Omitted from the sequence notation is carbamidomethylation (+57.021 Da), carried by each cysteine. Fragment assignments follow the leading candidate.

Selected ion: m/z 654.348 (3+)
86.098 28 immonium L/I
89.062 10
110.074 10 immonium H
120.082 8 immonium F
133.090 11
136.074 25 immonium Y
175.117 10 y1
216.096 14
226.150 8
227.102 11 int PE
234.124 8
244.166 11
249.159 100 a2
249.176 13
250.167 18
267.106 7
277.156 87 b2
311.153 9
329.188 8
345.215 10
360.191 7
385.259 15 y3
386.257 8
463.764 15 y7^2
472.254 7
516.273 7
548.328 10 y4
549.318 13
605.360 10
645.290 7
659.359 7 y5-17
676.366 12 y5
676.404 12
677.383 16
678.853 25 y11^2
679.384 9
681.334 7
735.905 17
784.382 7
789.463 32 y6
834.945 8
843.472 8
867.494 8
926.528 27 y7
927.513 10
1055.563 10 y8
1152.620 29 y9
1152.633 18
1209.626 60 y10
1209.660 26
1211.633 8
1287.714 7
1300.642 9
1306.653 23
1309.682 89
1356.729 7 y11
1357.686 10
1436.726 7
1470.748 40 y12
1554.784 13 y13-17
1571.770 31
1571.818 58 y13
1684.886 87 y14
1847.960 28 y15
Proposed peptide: LYITNFGPEHLQYPLR (50%) or LYITNFGPEHLQYPIR (50%)
Measured neutral mass: 1960.022 Da

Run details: Taxon: Schistosoma haematobium. Experimental condition: run type: fraction series; strain: Egyptian strain; extract: OFFGEL fraction, trypsin digest; fraction: 15. The protein sample was treated with trypsin for digestion. Acquisition instrument: TripleTOF 5600.